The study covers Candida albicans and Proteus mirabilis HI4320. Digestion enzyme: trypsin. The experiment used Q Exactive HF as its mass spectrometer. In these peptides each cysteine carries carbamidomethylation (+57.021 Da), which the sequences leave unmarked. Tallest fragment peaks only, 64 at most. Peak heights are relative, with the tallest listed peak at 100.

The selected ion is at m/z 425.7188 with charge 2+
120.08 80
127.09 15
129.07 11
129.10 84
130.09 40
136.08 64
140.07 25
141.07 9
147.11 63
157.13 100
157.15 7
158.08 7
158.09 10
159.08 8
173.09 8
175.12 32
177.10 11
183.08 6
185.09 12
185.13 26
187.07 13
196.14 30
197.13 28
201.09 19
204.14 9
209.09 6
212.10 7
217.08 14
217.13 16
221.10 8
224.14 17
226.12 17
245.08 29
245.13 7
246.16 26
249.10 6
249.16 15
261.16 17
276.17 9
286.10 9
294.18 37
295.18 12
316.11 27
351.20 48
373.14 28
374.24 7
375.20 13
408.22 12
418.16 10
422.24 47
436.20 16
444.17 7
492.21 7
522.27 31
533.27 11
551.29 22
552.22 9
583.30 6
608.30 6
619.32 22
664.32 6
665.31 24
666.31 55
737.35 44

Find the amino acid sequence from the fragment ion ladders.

A neutral mass of 849.423 Da follows from the precursor at m/z 425.7188 with charge 2+.

The y series is read from the C-terminus and starts from water plus a proton (19.018):
y1 147.11: +128.09 = K
y2 294.18: +147.07 = F
y3 351.20: +57.02 = G
y4 422.24: +71.04 = A
y6 666.31: +244.07 = a gap that could be D + E, or M(+15.99) + P
y7 737.35: +71.04 = A
Gap from the last y ion to MH+: 113.08 = L/I

Reading, N- to C-terminus: LA[gap 244.07]AGFK (unresolved stretches are given as masses). L = Leu or Ile.

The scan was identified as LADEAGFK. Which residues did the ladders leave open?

244.07 = DE (calculated 244.070)
Whole peptide: calculated 849.423 Da, measured 849.423.

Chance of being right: 0.99
Identified fragments:
| m/z | ion |
|---|---|
| 120.08 | immonium F |
| 129.07 | int. AG |
| 129.10 | y1-18 |
| 130.09 | y1-17 |
| 147.11 | y1 |
| 157.13 | a2 |
| 159.08 | int. AD-28 |
| 173.09 | int. EA-28 |
| 183.08 | int. EA-18 |
| 185.13 | b2 |
| 187.07 | int. AD |
| 201.09 | int. EA |
| 217.08 | int. DE-28 |
| 245.08 | int. DE |
| 276.17 | y2-18 |
| 294.18 | y2 |
| 316.11 | int. ADE |
| 351.20 | y3 |
| 373.14 | int. DEAG |
| 422.24 | y4 |
| 533.27 | y5-18 |
| 666.31 | y6 |
| 737.35 | y7 |